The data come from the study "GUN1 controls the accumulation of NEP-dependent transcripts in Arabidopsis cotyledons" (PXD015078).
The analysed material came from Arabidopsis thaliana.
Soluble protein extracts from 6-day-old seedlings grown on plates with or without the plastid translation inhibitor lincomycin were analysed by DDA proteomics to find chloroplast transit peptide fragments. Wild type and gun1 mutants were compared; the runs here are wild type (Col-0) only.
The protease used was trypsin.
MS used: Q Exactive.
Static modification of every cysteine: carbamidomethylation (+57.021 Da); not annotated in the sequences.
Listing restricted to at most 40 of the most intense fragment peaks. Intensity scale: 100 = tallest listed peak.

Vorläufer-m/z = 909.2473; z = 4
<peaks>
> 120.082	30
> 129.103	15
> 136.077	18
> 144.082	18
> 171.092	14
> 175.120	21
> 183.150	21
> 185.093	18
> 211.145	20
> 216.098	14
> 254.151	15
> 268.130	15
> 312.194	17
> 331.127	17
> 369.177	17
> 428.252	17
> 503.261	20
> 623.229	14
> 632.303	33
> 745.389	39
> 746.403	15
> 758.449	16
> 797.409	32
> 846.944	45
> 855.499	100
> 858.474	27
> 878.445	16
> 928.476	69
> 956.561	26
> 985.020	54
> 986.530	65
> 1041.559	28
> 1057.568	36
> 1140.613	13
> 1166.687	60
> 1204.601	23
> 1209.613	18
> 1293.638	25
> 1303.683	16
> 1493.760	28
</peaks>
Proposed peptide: IVGFHGSSSDLIHSVGVYIIPSTTPLTPPVSGGLTK
Reliability: possible
Other contenders: nothing close
Neutral mass: 3632.960 Da
Marked peaks: 758.449 y8, 855.499 y9, 428.252 y9^2, 1166.687 y12, 797.409 b16^2, 846.944 b17^2, 928.476 b18^2, 985.020 b19^2, 1041.559 b20^2, 129.103 y1-18, 183.150 int IP-28, 185.093 int PS, 211.145 int IP, 312.194 int TPL, 120.082 imm. F, 136.077 imm. Y